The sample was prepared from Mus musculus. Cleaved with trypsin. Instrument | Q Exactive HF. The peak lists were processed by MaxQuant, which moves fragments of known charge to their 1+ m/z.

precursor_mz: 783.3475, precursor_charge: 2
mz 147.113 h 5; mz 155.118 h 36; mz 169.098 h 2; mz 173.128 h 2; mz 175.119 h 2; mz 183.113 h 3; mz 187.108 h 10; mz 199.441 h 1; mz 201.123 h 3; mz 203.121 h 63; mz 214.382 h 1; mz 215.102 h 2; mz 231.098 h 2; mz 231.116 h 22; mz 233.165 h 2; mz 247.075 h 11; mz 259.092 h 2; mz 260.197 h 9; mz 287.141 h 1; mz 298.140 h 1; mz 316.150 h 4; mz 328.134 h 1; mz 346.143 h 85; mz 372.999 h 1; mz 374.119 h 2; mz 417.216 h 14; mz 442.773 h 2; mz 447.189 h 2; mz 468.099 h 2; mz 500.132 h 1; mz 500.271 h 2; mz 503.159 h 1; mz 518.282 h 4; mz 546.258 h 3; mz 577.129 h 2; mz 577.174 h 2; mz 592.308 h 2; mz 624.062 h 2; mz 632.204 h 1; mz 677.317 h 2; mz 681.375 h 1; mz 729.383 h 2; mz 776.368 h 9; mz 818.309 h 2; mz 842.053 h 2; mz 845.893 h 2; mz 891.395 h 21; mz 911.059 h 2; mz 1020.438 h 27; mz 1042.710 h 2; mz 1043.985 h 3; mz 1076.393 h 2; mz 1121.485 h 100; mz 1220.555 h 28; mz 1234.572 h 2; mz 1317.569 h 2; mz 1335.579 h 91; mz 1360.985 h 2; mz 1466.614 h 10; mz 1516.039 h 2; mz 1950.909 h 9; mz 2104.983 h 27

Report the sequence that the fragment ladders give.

From precursor m/z 783.3475 and charge 2+, the neutral mass comes to 1564.680 Da.

y series (read from the C-terminus; start 19.018, water plus a proton):
y1 147.113: +128.095 = K
y2 260.197: +113.084 = L/I
y4 518.282: +258.085 = tentatively E + E
y6 776.368: +258.086 = tentatively E + E
y7 891.395: +115.027 = D
y8 1020.438: +129.043 = E
y9 1121.485: +101.047 = T
y10 1220.555: +99.070 = V
y11 1335.579: +115.024 = D
y12 1466.614: +131.035 = M
Last y -> MH+ (whole peptide): 99.07 = V

b series from the N-terminal end, starting value H+ (1.007):
b2 231.116: +230.109 = possibly E + T, or M + V (order not shown)
b3 346.143: +115.027 = D
b5 546.258: +200.115 = possibly L/I + S, or T + V (order not shown)

Putting the steps together: VMDVTED<gap 258.086><gap 258.085>LK. This is not a full sequence. Read L as L or I.

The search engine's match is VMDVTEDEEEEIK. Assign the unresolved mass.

The gap of 258.086 is EE, calculated 258.085.
The gap of 258.085 is EE, calculated 258.085.
The peptide's calculated mass is 1564.681 Da.

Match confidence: 0.99
Fragment annotation:
y1+: 147.113
internal-VT-CO: 173.128
internal-VT-H2O: 183.113
internal-DV-CO: 187.108
internal-VT: 201.123
a2+: 203.121
internal-DV: 215.102
internal-TE: 231.098
b2+: 231.116
internal-MD: 247.075
internal-EE: 259.092
y2+: 260.197
internal-DVT-H2O: 298.140
internal-DVT: 316.150
b3-H2O+: 328.134
b3+: 346.143
internal-EDE: 374.119
internal-MDVT: 447.189
y4-H2O+: 500.271
internal-EDEE: 503.159
y4+: 518.282
b5+: 546.258
y6+: 776.368
y7+: 891.395
y8+: 1020.438
y9+: 1121.485
y10+: 1220.555
y11-H2O+: 1317.569
y11+: 1335.579
y12+: 1466.614